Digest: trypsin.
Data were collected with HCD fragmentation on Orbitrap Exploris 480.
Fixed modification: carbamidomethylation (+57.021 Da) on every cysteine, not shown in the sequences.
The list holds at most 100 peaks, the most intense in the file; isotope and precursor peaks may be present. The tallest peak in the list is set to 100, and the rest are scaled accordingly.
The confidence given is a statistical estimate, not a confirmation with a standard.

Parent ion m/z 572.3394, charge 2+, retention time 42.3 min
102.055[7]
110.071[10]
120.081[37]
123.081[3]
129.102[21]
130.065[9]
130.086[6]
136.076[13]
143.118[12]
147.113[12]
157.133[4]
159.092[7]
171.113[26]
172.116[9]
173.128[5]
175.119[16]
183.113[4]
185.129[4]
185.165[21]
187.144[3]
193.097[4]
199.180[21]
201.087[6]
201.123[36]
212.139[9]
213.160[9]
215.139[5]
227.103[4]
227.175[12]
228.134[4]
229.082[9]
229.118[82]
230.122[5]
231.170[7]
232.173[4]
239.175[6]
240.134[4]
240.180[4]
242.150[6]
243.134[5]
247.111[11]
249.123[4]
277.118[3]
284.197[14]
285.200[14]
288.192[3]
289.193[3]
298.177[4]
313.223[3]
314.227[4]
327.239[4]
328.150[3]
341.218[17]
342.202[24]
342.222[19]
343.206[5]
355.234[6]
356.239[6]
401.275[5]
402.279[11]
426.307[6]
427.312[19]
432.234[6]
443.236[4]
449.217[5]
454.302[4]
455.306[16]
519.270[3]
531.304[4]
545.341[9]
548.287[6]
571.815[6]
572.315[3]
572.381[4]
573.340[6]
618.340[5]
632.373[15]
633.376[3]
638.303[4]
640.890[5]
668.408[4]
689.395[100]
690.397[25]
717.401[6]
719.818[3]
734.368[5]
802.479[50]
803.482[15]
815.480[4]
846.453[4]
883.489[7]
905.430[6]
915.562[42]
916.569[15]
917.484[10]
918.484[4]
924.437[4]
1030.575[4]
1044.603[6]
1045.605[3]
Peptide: VQ[Deamidated]LLGSGSILR, secure, 99%
PTMs: deamidation on Q2
Elemental formula: C50H90N14O16
Mass error: -1.5 ppm
Intensity explained: 43%
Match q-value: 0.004
Observed mass: 1142.664 Da
Order taken from the database: G7-L10
Peak annotations: 175.119 (y1) | 201.123 (a2) | 229.118 (b2) | 230.122 (b2 M+1) | 284.197 (int LLG) | 342.202 (b3) | 343.206 (b3 M+1) | 545.341 (y5) | 632.373 (y6) | 633.376 (y6 M+1) | 689.395 (y7) | 690.397 (y7 M+1) | 802.479 (y8) | 803.482 (y8 M+1) | 915.562 (y9) | 916.569 (y9 M+1) | 1044.603 (y10) | 1045.605 (y10 M+1)